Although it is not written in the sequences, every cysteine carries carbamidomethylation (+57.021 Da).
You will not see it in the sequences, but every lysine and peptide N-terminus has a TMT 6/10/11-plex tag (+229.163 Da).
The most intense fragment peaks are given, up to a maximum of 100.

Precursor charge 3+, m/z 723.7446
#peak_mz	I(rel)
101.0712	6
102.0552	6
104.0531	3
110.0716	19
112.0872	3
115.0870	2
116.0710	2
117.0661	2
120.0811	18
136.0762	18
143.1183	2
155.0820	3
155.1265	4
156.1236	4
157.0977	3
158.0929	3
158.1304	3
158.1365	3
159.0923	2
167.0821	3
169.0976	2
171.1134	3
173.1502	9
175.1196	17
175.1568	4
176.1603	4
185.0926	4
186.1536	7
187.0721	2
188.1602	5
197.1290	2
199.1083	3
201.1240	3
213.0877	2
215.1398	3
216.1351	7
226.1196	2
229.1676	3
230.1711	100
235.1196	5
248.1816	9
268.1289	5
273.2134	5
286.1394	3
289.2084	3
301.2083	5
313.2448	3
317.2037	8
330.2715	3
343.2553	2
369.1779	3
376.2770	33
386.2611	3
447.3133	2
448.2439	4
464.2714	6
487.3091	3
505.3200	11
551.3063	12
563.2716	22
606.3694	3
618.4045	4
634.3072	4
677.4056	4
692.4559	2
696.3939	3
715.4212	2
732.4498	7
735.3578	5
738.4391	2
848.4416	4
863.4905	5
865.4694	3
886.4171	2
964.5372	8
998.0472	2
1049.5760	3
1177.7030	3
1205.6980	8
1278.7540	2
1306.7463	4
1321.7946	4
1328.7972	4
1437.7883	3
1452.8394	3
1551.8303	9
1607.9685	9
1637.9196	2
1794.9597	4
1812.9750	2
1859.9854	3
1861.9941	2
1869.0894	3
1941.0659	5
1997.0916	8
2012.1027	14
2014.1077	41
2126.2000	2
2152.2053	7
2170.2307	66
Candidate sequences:
  SMDATLKTMNLEK [99%]
Modified residues: only the fixed ones | Chemical formula: C85[13C]12H168N19[15N]3O28S2 | Mass error: -1.6 ppm | Matched intensity: 37% | Cleavages seen: 12 of 12 | Protein match: Charged multivesicular body protein 1b (CHMP1B, Q7LBR1) | Protein positions: 98-110 | Observed mass: 2168.212 Da | Residues whose order the peaks leave open: none
Fragment matches: 102.06 -> imm E | 104.05 -> imm M | 230.17 -> intact tag | 289.21 -> a1 | 317.20 -> b1 | 376.28 -> y1 | 448.24 -> b2 | 487.31 -> y2-H2O | 505.32 -> y2 | 563.27 -> b3 | 618.40 -> y3 | 634.31 -> b4 | 715.42 -> y4-NH3 | 732.45 -> y4 | 735.36 -> b5 | 848.44 -> b6 | 863.49 -> y5 | 964.54 -> y6 | 1177.70 -> a7 | 1205.70 -> b7 | 1278.75 -> a8 | 1306.75 -> b8 | 1321.79 -> y7 | 1437.79 -> b9 | 1551.83 -> b10

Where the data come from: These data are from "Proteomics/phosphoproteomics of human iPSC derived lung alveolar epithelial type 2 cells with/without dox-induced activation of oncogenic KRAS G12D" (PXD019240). Source organism: Homo sapiens. Sample conditions: strain: iPSC line with NKX2-1 GFP and SFTPC tdTomato reporters; material: iPSC-derived alveolar epithelial type 2 cells; genotype: doxycycline-inducible KRAS G12D in AAVS1; extract: whole proteome; tmt mix: doxycycline vs vehicle. Protein cleavage by trypsin. Analysis was carried out on Q Exactive HF-X. These are deconvoluted peaks, so an ion of higher charge, the precursor included, can appear at its 1+ m/z.